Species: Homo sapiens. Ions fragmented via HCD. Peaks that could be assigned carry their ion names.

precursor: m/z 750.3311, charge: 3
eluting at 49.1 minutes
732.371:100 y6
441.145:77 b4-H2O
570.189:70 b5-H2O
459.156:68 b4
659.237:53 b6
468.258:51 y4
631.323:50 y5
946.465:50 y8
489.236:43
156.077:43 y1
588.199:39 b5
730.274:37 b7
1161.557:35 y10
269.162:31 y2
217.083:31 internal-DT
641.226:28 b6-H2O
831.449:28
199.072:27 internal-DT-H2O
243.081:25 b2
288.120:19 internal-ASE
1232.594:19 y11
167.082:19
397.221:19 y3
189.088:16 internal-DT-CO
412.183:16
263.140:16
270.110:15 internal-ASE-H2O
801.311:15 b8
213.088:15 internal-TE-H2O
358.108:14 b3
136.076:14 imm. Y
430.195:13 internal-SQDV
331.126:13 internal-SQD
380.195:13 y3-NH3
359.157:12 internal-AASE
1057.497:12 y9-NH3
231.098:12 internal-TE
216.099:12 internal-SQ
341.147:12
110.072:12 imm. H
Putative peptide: [Gln->pyro-Glu]-QMDTEAAASEASQDVTYAQLH (secure, 99%)
Modifications: cyclisation to pyroglutamate on the N-terminus | Theoretical neutral mass: 2247.9590 Da | Error: +5.5 ppm | Source protein: Leukocyte immunoglobulin-like receptor subfamily B member 3 (LILRB3, O75022) | Residues: 579-599 | Organism: Homo sapiens | Precursor neutral mass: 2247.971 Da | Order not fixed by the main ion series: Q1-M2, S9-E10, S12-Q13, D14-V15